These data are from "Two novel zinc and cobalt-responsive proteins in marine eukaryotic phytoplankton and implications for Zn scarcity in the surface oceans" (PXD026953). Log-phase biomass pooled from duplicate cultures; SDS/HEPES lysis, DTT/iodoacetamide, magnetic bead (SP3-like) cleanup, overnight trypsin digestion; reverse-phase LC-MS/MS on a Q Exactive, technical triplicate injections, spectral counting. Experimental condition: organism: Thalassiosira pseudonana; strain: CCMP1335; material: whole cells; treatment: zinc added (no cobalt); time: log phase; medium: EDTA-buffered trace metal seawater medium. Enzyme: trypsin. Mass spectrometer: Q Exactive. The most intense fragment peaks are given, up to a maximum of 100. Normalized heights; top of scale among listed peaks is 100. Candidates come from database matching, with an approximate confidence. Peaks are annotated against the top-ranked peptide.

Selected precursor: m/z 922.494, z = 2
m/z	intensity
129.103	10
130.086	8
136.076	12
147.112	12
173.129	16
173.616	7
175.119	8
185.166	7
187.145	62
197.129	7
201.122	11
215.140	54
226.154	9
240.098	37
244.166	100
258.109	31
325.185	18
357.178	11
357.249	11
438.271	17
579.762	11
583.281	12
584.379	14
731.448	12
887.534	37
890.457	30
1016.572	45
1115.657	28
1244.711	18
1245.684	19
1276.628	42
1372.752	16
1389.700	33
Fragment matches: 147.11 = y1 +K, 244.17 = y2 +P, 357.25 = y3 +L, 584.38 = y5 +NL, 731.45 = y6 +F, 887.53 = y8 +GV, 1016.57 = y9 +E, 1115.66 = y10 +V, 1244.71 = y11 +E, 1372.75 = y12 +Q, 215.14 = b2 +TL, 129.10 = y1-H2O, 130.09 = y1-NH3, 226.15 = y2-H2O, 197.13 = b2-H2O, 583.28 = b5-NH3, 187.15 = a2, 240.10 = internal-EQ-H2O, 258.11 = internal-EQ, 357.18 = internal-QEV, 438.27 = internal-NLLP
Hits:
  TLEQQEVEGVFNLLPK [confident]
Modifications: none
Elemental formula: C83H134N20O27
Monoisotopic mass: 1842.9727 Da
Intensity explained: 72%
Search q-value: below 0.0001
Residues whose order the peaks leave open: T1-L2, E3-Q4, G9-V10, N12-L13